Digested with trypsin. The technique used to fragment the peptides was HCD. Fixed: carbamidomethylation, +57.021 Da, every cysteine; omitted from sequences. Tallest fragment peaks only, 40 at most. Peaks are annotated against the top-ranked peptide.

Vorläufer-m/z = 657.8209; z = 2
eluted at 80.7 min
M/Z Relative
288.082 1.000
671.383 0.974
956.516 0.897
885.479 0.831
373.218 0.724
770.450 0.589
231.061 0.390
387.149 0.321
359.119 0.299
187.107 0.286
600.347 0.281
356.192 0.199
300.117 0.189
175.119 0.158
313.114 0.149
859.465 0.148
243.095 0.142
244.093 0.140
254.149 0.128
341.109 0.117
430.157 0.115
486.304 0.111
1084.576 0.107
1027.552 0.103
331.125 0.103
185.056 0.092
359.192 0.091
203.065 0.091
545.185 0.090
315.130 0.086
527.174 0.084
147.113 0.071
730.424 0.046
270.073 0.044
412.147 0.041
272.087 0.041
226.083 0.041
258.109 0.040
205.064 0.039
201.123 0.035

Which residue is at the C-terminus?
Arginine (R)

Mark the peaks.
y(1) +R	175.119
y(3) +PT	373.218
y(4) +I	486.304
y(5) +N	600.347
y(6) +A	671.383
y(7) +V	770.450
y(8) +D	885.479
y(9) +A	956.516
y(10) +A	1027.552
y(11) +G	1084.576
b(2) +DD	231.061
b(3) +G	288.082
b(4) +A	359.119
b(5) +A	430.157
b(6) +D	545.185
y(3)-NH3	356.192
b(3)-H2O	270.073
b(4)-H2O	341.109
b(5)-H2O	412.147
b(6)-H2O	527.174
a(2)	203.065
a(4)	331.125
int. DGA	244.093
int. AAD	258.109
int. DGAA	315.130

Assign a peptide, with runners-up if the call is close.
DDGAADVANIPTR
Confidence: secure
Next best: n/a

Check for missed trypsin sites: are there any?
No missed cleavages.

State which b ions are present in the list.
b2, b3, b4, b5 and b6.

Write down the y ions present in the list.
y1, y3, y4, y5, y6, y7, y8, y9, y10 and y11.